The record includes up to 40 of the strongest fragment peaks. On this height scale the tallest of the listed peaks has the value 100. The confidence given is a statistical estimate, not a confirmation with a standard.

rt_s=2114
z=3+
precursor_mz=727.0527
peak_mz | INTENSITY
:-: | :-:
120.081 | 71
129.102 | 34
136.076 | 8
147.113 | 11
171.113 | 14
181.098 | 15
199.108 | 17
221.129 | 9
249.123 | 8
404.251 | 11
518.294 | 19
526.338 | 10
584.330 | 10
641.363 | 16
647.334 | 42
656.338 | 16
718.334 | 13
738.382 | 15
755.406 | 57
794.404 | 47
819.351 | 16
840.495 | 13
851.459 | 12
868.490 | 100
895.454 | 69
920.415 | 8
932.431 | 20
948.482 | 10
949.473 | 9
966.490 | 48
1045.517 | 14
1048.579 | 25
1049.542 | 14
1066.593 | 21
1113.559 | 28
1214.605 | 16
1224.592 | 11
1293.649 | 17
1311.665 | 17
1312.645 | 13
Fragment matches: imm(F) 120.081 | y1-H2O 129.102 | y1 147.113 | PT-CO internal 171.113 | PT-H2O internal 181.098 | PT internal 199.108 | TF-CO internal 221.129 | TF internal 249.123 | y4 404.251 | y5 518.294 | b5 526.338 | b6 641.363 | y6 647.334 | y12++ 656.338 | b7-NH3 738.382 | b7 755.406 | y7 794.404 | a8 840.495 | b8-NH3 851.459 | b8 868.490 | y8 895.454 | y9-H2O 948.482 | y9-NH3 949.473 | y9 966.490 | b10-H2O 1048.579 | b10 1066.593 | y10 1113.559 | y11 1214.605 | y12-H2O 1293.649 | y12 1311.665
Likeliest peptide: KLANVDNLPTFATFENGSIK
Chance of being right: 0.99
Modified residues: none
Formula: C98H155N25O31
Monoisotopic mass: 2178.1321 Da
Matched intensity: 86%
From protein: Thioredoxin domain-containing protein (Celly_3028, F0RDA3)
Protein positions: 64-83
Protein's organism: Cellulophaga lytica
Measured neutral mass: 2178.136 Da
Order not shown by the fragments: K1-V5, G17-I19

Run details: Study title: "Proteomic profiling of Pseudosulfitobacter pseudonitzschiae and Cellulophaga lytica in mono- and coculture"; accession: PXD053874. The study covers Cellulophaga lytica and Pseudosulfitobacter pseudonitzschiae. Sample conditions: material: cells from agar colonies; medium: RMAR agar (1.2% agar). The proteins were cleaved with trypsin. Recorded with HCD fragmentation (instrument: Orbitrap Exploris 480).